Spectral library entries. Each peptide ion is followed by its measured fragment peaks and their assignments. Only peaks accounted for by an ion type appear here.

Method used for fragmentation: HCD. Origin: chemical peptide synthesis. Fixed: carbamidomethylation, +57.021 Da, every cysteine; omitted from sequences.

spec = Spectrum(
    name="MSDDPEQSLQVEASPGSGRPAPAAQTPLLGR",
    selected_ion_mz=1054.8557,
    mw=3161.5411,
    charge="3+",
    msms=[(219.080, 7, "b2+"), (318.093, 4, "internal-SDD"), (334.107, 4, "b3+"), (355.161, 11, "internal-PEQ"), (449.134, 25, "b4+"), (675.229, 11, "b6+"), (702.908, 6, "y14++"), (746.423, 4, "y15++"), (803.289, 19, "b7+"), (823.461, 100, "y17++"), (866.977, 60, "y18++"), (890.322, 12, "b8+"), (902.495, 44, "y19++"), (943.820, 8, "y28+++"), (967.017, 95, "y20++"), (985.394, 7, "b9-H2O+"), (1003.404, 13, "b9+"), (1011.171, 5, "y30+++"), (1016.551, 61, "y21++"), (1048.852, 22, "prec-H2O+++"), (1049.185, 48, "prec-NH3+++"), (1072.071, 10, "y22-NH3++"), (1080.580, 74, "y22++"), (1131.462, 12, "b10+"), (1137.123, 34, "y23++"), (1180.639, 58, "y24++"), (1191.687, 6, "y12+"), (1230.530, 15, "b11+"), (1236.159, 4, "y25-NH3++"), (1244.669, 25, "y25++"), (1309.191, 7, "y26++"), (1357.715, 38, "y27++"), (1359.576, 6, "b12+"), (1415.223, 5, "y28++"), (1430.613, 6, "b13+"), (1517.635, 7, "b14+")]
)
Confidence: 0.99

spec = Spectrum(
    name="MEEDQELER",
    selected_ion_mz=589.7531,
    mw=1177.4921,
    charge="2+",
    msms=[(104.053, 17, "Imm-M"), (175.119, 9, "y1+"), (233.095, 42, "a2+"), (245.077, 3, "internal-ED"), (259.092, 3, "internal-EE"), (261.090, 59, "b2+"), (304.161, 11, "y2+"), (390.132, 11, "b3+"), (417.245, 10, "y3+"), (459.712, 3, "y7++"), (505.160, 6, "b4+"), (515.227, 4, "y8-H2O++"), (524.234, 5, "y8++"), (546.288, 14, "y4+"), (580.746, 10, "prec-H2O++"), (657.318, 3, "y5-NH3+"), (674.346, 16, "y5+"), (762.258, 2, "b6+"), (789.373, 34, "y6+"), (900.404, 7, "y7-H2O+"), (918.416, 100, "y7+"), (1029.446, 5, "y8-H2O+"), (1047.458, 37, "y8+")]
)
Confidence: 0.99

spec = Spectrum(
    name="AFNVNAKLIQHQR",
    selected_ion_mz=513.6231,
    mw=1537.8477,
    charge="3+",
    msms=[(120.081, 32, "Imm-F"), (175.119, 9, "y1+"), (191.118, 41, "a2+"), (219.113, 17, "b2+"), (333.155, 8, "b3+"), (440.238, 7, "y3+"), (440.920, 5, "y11+++"), (489.945, 11, "y12+++"), (497.303, 4, "y8++"), (545.813, 4, "y9-NH3++"), (554.323, 31, "y9++"), (568.294, 9, "y4+"), (603.856, 23, "y10++"), (652.363, 17, "y11-NH3++"), (660.879, 100, "y11++"), (681.383, 7, "y5+"), (734.416, 8, "y12++"), (794.469, 7, "y6+")]
)
Confidence: 0.99